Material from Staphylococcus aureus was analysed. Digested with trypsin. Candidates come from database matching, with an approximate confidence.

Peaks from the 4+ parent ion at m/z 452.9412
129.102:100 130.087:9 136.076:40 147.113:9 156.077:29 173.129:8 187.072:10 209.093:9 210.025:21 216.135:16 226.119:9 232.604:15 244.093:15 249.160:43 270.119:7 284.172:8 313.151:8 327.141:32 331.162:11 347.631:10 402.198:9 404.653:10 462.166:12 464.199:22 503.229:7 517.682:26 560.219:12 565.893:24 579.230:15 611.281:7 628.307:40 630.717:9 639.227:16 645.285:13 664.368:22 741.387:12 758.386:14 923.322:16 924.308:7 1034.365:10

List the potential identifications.
ISKDAQDQDNDDHGGGH (prob. 99%)

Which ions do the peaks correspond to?
156.077,y1
173.129,a2
232.604,y5 2+
270.119,y3
313.151,internal-SKD-H2O
327.141,y4
331.162,internal-SKD
347.631,y7 2+
402.198,internal-SKDA
404.653,y8 2+
462.166,y9 2+
464.199,y5
517.682,y10-NH3 2+
565.893,y16 3+
579.230,y6
639.227,y12-NH3 2+
923.322,y9
1034.365,y10-NH3